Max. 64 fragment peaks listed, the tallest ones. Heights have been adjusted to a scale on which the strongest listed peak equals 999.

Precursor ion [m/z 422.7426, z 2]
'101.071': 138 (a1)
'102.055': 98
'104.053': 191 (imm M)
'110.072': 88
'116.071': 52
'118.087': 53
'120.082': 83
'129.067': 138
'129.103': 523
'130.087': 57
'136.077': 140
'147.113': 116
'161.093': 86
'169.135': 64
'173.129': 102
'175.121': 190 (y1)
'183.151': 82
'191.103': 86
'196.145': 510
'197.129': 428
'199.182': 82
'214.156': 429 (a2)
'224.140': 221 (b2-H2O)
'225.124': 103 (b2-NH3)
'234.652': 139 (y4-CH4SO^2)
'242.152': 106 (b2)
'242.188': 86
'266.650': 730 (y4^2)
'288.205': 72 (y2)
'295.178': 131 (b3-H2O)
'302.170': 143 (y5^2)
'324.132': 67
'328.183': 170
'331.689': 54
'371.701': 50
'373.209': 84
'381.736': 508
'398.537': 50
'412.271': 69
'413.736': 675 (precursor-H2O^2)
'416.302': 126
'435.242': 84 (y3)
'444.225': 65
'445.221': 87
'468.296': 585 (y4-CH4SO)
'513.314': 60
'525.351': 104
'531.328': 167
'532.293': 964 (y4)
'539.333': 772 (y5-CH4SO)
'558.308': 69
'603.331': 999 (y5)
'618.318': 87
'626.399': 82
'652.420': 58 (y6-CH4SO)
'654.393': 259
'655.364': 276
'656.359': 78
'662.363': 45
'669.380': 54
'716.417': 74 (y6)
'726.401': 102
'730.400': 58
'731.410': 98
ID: QIAPM[Oxidation]IR
Assignment confidence: very high, 99%
Other contenders: none found
Modifications: oxidation on M5; Elemental formula: C36H65N11O10S; Precursor error: +8.3 ppm; Intensity explained: 54%; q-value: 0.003; Precursor neutral mass: 843.471 Da; Specificity: one end was not made by the enzyme

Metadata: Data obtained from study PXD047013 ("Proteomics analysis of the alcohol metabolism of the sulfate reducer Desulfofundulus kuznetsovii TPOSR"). Sample: Desulfofundulus sp. TPOSR. Conditions of this sample: strain: TPOSR (DSM 110707); genome: GCF_011393055.1; material: cells; treatment: methanol (20 mM) as electron donor; time: mid-exponential phase. For digestion, trypsin was used. Instrument: Orbitrap Exploris 480, HCD.